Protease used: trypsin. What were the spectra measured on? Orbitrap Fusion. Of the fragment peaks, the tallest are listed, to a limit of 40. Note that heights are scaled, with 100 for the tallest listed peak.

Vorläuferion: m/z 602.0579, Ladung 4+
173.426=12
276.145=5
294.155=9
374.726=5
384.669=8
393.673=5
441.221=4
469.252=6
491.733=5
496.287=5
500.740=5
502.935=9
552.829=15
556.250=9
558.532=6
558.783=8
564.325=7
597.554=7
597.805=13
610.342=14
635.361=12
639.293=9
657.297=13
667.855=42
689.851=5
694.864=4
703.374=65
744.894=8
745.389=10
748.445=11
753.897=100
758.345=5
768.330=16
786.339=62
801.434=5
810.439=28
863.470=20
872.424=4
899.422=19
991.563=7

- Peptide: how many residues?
  Its length is 21 residues.

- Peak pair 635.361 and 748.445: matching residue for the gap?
  Peak-to-peak difference 113.084; matches leucine or isoleucine (L/I), residue mass 113.084.

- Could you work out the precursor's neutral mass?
  Evaluating 4 × (m/z − 1.00728) gives 2404.202 Da.

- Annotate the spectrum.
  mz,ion
564.325,y4
635.361,y5
748.445,y6
374.726,y6++
863.470,y7
991.563,y8
496.287,y8++
552.829,y9++
610.342,y10++
667.855,y11++
703.374,y12++
469.252,y12+++
753.897,y13++
502.935,y13+++
810.439,y14++
294.155,b3
441.221,b4
556.250,b5
657.297,b6
786.339,b7
393.673,b7++
899.422,b8
500.740,b9++
694.864,y12-NH3++
744.894,y13-H2O++
745.389,y13-NH3++
801.434,y14-H2O++
276.145,b3-H2O
639.293,b6-H2O
768.330,b7-H2O
384.669,b7-H2O++
491.733,b9-H2O++
758.345,a7
597.554,precursor-H2O++++
597.805,precursor-NH3++++

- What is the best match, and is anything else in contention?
  GVHFDTELTADDLKDLANRFK - 99%

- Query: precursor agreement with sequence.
  A theoretical m/z of 602.0578 puts the error at +0.1 ppm.

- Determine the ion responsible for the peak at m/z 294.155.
  The m/z 294.155 peak is b3, meaning the first 3 residues (GVH), charge 1+.

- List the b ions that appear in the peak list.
  b3, b4, b5, b6, b7, b8 and b9.

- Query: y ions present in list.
  y4, y5, y6, y7, y8, y9, y10, y11, y12, y13 and y14.